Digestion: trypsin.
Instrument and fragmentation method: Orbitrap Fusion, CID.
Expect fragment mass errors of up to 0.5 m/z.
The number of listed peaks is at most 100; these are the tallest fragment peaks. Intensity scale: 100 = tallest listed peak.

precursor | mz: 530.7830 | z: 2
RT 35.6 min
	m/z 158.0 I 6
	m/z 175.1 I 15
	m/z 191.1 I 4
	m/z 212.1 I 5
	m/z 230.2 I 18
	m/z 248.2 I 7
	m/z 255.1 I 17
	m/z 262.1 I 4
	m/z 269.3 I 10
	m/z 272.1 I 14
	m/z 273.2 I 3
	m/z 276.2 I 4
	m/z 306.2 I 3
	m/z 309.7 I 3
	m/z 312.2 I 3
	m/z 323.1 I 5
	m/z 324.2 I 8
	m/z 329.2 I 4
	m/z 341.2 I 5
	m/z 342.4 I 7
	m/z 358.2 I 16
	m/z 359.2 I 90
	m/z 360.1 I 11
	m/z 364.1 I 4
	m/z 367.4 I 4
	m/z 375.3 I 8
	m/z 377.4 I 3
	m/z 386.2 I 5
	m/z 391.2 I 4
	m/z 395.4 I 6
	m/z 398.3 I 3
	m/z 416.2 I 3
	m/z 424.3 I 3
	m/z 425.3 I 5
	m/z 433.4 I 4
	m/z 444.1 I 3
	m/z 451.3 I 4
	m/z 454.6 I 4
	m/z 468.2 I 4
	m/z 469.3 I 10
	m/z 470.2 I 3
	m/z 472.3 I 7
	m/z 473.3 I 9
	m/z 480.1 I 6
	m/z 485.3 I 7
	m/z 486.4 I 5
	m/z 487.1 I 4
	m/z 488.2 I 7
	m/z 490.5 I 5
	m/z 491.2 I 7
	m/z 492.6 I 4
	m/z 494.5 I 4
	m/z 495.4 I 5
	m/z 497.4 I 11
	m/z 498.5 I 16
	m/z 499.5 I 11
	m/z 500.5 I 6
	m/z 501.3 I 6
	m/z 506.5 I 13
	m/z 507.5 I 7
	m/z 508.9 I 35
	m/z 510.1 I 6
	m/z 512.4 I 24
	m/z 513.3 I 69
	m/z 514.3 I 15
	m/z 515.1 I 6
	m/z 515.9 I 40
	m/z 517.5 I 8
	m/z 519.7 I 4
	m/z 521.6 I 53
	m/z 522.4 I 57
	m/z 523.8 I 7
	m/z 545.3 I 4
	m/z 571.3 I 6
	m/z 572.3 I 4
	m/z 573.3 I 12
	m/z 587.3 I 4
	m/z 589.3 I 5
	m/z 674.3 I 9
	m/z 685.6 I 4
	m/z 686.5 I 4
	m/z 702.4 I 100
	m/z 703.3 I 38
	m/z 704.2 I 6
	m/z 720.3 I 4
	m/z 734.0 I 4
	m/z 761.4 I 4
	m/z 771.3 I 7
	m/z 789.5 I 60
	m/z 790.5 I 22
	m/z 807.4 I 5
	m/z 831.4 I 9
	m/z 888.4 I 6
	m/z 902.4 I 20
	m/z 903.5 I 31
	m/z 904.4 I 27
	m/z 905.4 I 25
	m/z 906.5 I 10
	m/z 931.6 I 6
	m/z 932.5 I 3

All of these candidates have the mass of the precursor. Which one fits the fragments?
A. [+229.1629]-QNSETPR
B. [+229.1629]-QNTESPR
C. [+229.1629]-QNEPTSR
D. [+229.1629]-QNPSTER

B, that is, [+229.1629]-QNTESPR.

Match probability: 98%
Identified fragments:
175.1: y1
272.1: y2
359.2: y3
488.2: y4
589.3: y5
703.3: y6
358.2: b1
472.3: b2
573.3: b3
702.4: b4
789.5: b5
255.1: y2-NH3
341.2: y3-H2O
571.3: y5-H2O
545.3: a3
674.3: a4
521.6: p-H2O²⁺
360.1: y3 isotope
704.2: y6 isotope
790.5: b5 isotope